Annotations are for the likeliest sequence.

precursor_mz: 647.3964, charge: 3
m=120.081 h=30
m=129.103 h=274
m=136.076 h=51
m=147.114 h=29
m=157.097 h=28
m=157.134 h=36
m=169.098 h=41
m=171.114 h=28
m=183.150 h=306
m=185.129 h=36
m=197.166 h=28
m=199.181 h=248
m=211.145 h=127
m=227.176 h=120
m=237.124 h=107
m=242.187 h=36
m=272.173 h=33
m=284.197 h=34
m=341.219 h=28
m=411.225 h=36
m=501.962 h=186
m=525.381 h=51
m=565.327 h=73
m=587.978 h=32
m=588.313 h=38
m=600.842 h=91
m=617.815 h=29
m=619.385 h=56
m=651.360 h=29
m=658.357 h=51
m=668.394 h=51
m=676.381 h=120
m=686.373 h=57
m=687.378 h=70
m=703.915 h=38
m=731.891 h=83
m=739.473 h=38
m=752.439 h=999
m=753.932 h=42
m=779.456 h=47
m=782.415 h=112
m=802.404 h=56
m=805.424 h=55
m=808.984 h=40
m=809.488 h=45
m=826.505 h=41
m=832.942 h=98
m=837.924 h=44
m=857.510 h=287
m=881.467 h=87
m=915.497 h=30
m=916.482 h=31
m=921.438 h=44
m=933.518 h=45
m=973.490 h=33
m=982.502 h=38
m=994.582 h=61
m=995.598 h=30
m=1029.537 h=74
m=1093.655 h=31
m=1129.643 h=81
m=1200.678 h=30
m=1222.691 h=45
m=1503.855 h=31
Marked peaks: [(752.439, "y13 2+"), (857.510, "y15 2+"), (199.181, "a2"), (227.176, "b2"), (994.582, "y8"), (668.394, "y11 2+"), (779.456, "y6"), (809.488, "y14 2+ iso1"), (1222.691, "y10"), (826.505, "b15-NH3 2+"), (808.984, "y14 2+"), (703.915, "y12 2+"), (411.225, "int. PAIE"), (272.173, "y2"), (1503.855, "y13"), (1093.655, "y9"), (651.360, "y5")]
Best candidate: ILPIPAIEVSKKELHPR (0.99)
Modifications: none
Molecular formula: C90H154N24O23
Theoretical neutral mass: 1939.1619 Da
Protein match: Ketoisovalerate oxidoreductase (GFC01_08270, A0A6N7IQB5)
Precursor neutral mass: 1939.167 Da
Residues the ladder does not order: S10-K11, E13-H15, P16-R17
Likely also present: IKAIVVDSPTTFDAPVKEPERFK/4 at m/z 647.61, with y1 147.114, b2 242.187, b5 525.381, y5 676.381, b7 739.473, y6 805.424, y7 933.518, y9 1129.643, y10 1200.678

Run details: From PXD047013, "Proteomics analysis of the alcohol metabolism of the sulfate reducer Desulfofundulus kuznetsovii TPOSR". Organism: Desulfofundulus sp. TPOSR. Conditions of this sample: strain: TPOSR (DSM 110707); genome: GCF_011393055.1; material: cells; treatment: lactate (20 mM) as electron donor; time: mid-exponential phase. Digestion protease: trypsin. Note that the data were acquired on Orbitrap Exploris 480 with HCD fragmentation.